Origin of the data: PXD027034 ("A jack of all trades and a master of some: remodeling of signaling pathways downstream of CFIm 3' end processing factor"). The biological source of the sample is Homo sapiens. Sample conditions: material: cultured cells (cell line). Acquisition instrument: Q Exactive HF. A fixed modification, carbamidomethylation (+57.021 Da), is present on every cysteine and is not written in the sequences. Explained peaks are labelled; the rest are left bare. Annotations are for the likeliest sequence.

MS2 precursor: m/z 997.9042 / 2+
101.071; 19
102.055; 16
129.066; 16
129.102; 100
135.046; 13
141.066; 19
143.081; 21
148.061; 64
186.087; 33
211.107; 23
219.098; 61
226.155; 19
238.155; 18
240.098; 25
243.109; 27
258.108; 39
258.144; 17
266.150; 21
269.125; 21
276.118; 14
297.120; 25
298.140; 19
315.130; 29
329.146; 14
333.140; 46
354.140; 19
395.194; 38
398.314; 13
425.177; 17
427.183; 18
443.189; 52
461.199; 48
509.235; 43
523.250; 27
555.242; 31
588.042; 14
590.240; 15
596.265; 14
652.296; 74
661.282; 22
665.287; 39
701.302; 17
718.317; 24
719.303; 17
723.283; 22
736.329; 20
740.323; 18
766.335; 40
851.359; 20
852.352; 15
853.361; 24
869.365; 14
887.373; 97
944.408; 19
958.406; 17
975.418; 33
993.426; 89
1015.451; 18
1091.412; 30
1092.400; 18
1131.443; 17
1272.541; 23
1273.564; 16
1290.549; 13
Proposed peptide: unknown